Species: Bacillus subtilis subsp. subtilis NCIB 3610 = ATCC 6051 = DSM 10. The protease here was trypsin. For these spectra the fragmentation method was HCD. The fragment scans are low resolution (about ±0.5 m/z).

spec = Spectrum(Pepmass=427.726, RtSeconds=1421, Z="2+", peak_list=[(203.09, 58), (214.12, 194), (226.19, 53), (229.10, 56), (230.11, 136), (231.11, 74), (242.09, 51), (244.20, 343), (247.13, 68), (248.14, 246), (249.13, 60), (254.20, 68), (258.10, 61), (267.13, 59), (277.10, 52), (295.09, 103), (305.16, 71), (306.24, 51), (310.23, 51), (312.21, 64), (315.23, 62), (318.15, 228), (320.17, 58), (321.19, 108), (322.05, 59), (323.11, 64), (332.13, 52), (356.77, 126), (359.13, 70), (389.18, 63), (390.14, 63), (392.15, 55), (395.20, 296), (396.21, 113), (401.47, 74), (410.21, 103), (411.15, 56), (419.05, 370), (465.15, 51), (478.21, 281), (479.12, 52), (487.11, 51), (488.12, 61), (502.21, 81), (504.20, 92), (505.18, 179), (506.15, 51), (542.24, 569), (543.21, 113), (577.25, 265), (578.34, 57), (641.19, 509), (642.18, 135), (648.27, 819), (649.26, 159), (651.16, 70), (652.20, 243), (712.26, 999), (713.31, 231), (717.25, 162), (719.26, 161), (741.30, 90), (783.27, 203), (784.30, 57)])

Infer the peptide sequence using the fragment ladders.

Precursor: m/z 427.726; charge: 2+; neutral mass: 853.437 Da.

Stepping through the y ions from the C-terminus, beginning from water plus a proton (19.018):
y2 248.14: +229.12 = tentatively D + N, or K/Q + T, order unknown
y3 395.20: +147.06 = F
y4 542.24: +147.04 = maybe F, or M(+15.99)
y5 641.19: +98.95 = V
y6 712.26: +71.07 = A
y7 783.27: +71.01 = A
Interval from the last y ion to the full peptide (MH+): 71.17 = A

Putting the steps together: AAAV[147.04]F[229.12]. This is not a full sequence.

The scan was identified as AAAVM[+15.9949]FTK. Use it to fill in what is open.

147.04 Da is M[+15.9949], whose residues add up to 147.035.
229.12 Da is TK, whose residues add up to 229.143.
Its calculated mass is 853.437 Da, and the precursor gives 853.437.

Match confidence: 0.99
Fragment ions: y2 at 248.14; y3 at 395.20; y4 at 542.24; y5 at 641.19; y5(2+) at 321.19; y6 at 712.26; y6(2+) at 356.77; y7 at 783.27; y7(2+) at 392.15; b3 at 214.12; y2-18 at 230.11; b4-18 at 295.09; precursor-18(2+) at 419.05; y3+i at 396.21; y4+i at 543.21; y5+i at 642.18; y6+i at 713.31; y7+i at 784.30